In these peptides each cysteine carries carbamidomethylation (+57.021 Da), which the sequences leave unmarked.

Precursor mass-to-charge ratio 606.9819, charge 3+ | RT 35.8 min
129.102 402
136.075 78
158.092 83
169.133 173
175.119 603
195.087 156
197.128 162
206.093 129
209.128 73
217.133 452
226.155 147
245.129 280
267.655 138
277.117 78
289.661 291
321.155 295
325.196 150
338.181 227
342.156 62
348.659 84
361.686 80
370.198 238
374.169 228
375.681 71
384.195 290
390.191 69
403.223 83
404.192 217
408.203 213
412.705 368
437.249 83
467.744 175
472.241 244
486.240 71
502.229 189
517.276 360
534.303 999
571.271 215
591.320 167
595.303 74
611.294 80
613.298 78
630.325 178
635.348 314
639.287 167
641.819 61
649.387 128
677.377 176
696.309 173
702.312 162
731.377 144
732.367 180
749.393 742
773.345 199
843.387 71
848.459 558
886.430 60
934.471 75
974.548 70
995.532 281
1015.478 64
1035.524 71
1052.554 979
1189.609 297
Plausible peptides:
1. KPFEQHGFVNTPVYR, almost certain
Mods: none
Error: +1.4 ppm
Explained intensity: 73%
Bonds covered: 11 of 14
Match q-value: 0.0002
Residues the ladder does not order: K1-P2, F3-Q5
Ions assigned:
* 175.119 = y1
* 338.181 = y2
* 437.249 = y3
* 534.303 = y4
* 267.655 = y4++
* 635.348 = y5
* 749.393 = y6
* 848.459 = y7
* 995.532 = y8
* 1052.554 = y9
* 1189.609 = y10
* 595.303 = y10++
* 226.155 = b2
* 630.325 = b5
* 384.195 = b6++
* 412.705 = b7++
* 486.240 = b8++
* 158.092 = y1-NH3
* 321.155 = y2-NH3
* 517.276 = y4-NH3
* 731.377 = y6-H2O
* 732.367 = y6-NH3
* 1035.524 = y9-NH3
* 209.128 = b2-NH3
* 613.298 = b5-NH3
* 375.681 = b6-NH3++
* 404.192 = b7-NH3++
* 169.133 = internal PV-CO
* 195.087 = internal HG
* 197.128 = internal PV
* 217.133 = internal PF-CO
* 245.129 = internal PF
* 277.117 = internal FE
* 342.156 = internal HGF
* 374.169 = internal PFE
* 502.229 = internal PFEQ
* 639.287 = internal PFEQH
* 696.309 = internal PFEQHG
* 136.075 = imm. Y

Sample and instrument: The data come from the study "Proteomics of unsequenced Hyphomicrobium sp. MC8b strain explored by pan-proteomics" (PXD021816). Organism(s): Hyphomicrobium sp. MC8b. Conditions of this sample: strain: MC8b; material: cells; medium: mineral minimal medium; time: exponential phase; genome: PRJEB40967. The protease here was trypsin. Instrument used: Q Exactive HF.